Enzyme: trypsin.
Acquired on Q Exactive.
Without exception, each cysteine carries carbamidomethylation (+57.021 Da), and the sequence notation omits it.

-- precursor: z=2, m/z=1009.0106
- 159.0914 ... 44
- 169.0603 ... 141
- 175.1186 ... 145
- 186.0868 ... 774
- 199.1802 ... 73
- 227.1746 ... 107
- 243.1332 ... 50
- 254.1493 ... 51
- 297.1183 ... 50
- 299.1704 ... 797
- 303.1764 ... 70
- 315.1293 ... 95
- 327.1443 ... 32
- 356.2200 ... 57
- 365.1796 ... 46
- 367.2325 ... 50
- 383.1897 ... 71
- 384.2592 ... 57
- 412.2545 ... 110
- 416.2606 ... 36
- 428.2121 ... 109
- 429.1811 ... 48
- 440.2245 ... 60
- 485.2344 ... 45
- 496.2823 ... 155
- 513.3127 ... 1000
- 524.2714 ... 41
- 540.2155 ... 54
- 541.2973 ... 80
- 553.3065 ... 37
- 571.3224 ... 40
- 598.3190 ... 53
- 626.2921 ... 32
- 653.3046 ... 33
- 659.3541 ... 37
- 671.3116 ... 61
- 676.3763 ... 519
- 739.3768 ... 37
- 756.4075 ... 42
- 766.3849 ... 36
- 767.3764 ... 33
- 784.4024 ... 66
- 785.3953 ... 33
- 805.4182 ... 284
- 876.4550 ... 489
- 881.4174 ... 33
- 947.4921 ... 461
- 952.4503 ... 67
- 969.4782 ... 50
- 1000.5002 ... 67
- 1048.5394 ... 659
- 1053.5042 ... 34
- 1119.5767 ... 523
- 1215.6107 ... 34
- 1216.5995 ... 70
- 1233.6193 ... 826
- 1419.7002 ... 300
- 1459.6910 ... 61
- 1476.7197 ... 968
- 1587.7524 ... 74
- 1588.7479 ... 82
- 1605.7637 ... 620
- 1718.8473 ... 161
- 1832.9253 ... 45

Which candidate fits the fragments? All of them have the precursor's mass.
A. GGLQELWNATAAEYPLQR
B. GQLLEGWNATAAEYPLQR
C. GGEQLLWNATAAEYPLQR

B, which is GQLLEGWNATAAEYPLQR. Matched b and y ion counts: 16 for A, 22 for B and 16 for C.

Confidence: very high
Peak labels: 159.0914 immonium W | 169.0603 b_2-NH3 | 175.1186 y_1 | 186.0868 b_2 | 199.1802 internal LL-CO | 227.1746 internal LL | 243.1332 internal LE | 299.1704 b_3 | 303.1764 y_2 | 356.2200 internal LLE | 384.2592 a_4 | 412.2545 b_4 | 416.2606 y_3 | 496.2823 y_4-NH3 | 513.3127 y_4 | 524.2714 b_5-NH3 | 541.2973 b_5 | 598.3190 b_6 | 659.3541 y_5-NH3 | 676.3763 y_5 | 756.4075 a_7 | 766.3849 b_7-H2O | 767.3764 b_7-NH3 | 784.4024 b_7 | 805.4182 y_6 | 876.4550 y_7 | 881.4174 b_8-NH3 | 947.4921 y_8 | 952.4503 b_9-NH3 | 969.4782 b_9 | 1000.5002 precursor-NH3++ | 1048.5394 y_9 | 1053.5042 b_10-NH3 | 1119.5767 y_10 | 1215.6107 y_11-H2O | 1216.5995 y_11-NH3 | 1233.6193 y_11 | 1419.7002 y_12 | 1459.6910 y_13-NH3 | 1476.7197 y_13 | 1587.7524 y_14-H2O | 1588.7479 y_14-NH3 | 1605.7637 y_14 | 1718.8473 y_15